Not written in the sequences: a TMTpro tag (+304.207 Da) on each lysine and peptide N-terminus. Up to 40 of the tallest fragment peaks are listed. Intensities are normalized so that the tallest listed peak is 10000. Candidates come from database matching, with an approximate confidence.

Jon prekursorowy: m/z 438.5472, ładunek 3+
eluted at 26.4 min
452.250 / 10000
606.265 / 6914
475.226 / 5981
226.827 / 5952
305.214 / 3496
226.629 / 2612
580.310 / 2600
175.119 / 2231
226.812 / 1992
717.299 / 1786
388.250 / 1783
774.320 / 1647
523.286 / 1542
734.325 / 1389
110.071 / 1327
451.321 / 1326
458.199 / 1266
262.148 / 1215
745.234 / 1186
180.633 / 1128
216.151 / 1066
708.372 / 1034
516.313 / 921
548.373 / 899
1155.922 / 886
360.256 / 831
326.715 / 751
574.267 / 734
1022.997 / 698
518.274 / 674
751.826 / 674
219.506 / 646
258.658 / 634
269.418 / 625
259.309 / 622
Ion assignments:
y1: 175.12
y4: 475.23
y5: 606.27
y6: 734.33
b1: 452.25
b2: 523.29
b3: 580.31
b4: 708.37
y4-NH3: 458.20
y6-NH3: 717.30
y7-NH3: 774.32
b3-CH4SO: 516.31
intact tag: 305.21
Peptide call: M(ox)AGQMGNER
Confidence: 99%
Modifications: oxidation on M1 | Precursor error: +0.7 ppm | Backbone bonds with an ion: 6 of 8 | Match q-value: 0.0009 | Residues the ladder does not order: G6-E8

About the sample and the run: The protease here was trypsin. The measurements were made on Orbitrap Fusion Lumos.